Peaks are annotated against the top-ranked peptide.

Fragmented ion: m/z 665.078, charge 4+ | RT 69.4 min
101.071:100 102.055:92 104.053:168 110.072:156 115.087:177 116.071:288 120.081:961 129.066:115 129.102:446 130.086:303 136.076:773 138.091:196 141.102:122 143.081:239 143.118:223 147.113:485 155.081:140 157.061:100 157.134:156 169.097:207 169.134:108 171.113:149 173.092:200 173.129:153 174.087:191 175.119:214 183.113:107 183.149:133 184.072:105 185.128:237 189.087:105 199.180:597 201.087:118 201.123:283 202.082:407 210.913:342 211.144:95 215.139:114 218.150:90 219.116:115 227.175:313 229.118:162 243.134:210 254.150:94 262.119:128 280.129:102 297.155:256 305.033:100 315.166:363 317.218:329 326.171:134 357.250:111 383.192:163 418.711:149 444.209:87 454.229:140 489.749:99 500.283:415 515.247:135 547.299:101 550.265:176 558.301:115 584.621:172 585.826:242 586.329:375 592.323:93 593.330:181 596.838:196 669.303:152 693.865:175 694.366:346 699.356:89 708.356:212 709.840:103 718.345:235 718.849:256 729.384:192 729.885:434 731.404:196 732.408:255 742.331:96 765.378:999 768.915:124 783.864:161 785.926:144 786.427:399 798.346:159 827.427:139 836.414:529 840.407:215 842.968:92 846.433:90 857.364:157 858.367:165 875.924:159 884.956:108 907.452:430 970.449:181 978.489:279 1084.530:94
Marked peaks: 147.113 y1 | 317.218 y3 | 593.330 y5 | 708.356 y6 | 765.378 y7 | 383.192 y7²⁺ | 836.414 y8 | 418.711 y8²⁺ | 907.452 y9 | 454.229 y9²⁺ | 978.489 y10 | 489.749 y10²⁺ | 884.956 y17²⁺ | 202.082 b2 | 315.166 b3 | 444.209 b4 | 515.247 b5 | 718.345 b14²⁺ | 783.864 b15²⁺ | 840.407 b16²⁺ | 875.924 b17²⁺ | 129.102 y1-H2O | 130.086 y1-NH3 | 827.427 y16-H2O²⁺ | 184.072 b2-H2O | 297.155 b3-H2O | 174.087 a2 | 547.299 int(PAHLQ) | 101.071 immonium Q | 102.055 immonium E | 104.053 immonium M | 110.072 immonium H | 120.081 immonium F | 718.849 b14²⁺+i
What it could be:
1. NSIEATDGTPAHLQMLAAAGDFEGLK (99%)
Mods: none | Formula: C114H181N31O40S | Calculated mass: 2656.2803 Da | Matched intensity: 42% | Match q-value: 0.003 | Protein match: Surfactin synthase subunit 1 (srfAA, P27206) | Protein positions: 691-716 | Protein's organism: Bacillus subtilis | Precursor neutral mass: 2656.283 Da | Residues whose order the peaks leave open: N1-S2, T6-T9, P10-Q14, F22-E23, G24-L25

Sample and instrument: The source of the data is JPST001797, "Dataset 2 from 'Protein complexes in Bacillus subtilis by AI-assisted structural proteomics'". The sample derives from Bacillus subtilis subsp. subtilis str. 168. Experimental condition: strain: 168; material: cell debris (insoluble fraction); treatment: in-cell crosslinking with DSSO; fraction: SCX 2, SEC 7. The proteins had been digested by trypsin. The peptides were measured on Q Exactive HF.